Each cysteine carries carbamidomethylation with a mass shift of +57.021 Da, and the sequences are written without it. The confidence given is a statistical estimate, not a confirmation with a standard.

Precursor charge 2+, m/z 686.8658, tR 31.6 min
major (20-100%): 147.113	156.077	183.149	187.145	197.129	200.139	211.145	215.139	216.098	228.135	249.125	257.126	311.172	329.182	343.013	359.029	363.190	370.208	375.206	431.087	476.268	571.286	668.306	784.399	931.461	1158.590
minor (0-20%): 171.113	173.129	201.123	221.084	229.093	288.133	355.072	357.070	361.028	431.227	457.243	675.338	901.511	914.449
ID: ITNLFVNNSLTH, confident
Modifications: none
Backbone bonds with an ion: 9 of 11
Peptide ends: one end was not made by the enzyme
Residues the ladder does not order: I1-T2, V6-N7
Marked peaks:
- y1, 156.077
- int SL-CO, 173.129
- a2, 187.145
- b2-H2O, 197.129
- int NL-CO, 200.139
- int SL, 201.123
- b2, 215.139
- int TN, 216.098
- int NL, 228.135
- int NN, 229.093
- y2, 257.126
- b3-H2O, 311.172
- b3, 329.182
- y3, 370.208
- int NLF, 375.206
- y4, 457.243
- y5, 571.286
- y6-NH3, 668.306
- y7, 784.399
- y8-NH3, 914.449
- y8, 931.461
- y10, 1158.590

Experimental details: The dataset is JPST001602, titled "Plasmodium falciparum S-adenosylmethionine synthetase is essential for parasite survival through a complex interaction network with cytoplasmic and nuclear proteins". Recorded for this sample: organism: Plasmodium falciparum; strain: NF54; extract: streptavidin pull-down of biotinylated proteins; method: nanoLC-MS/MS Orbitrap Exploris 480 DDA positive mode. The protease here was trypsin. Fragmentation by HCD.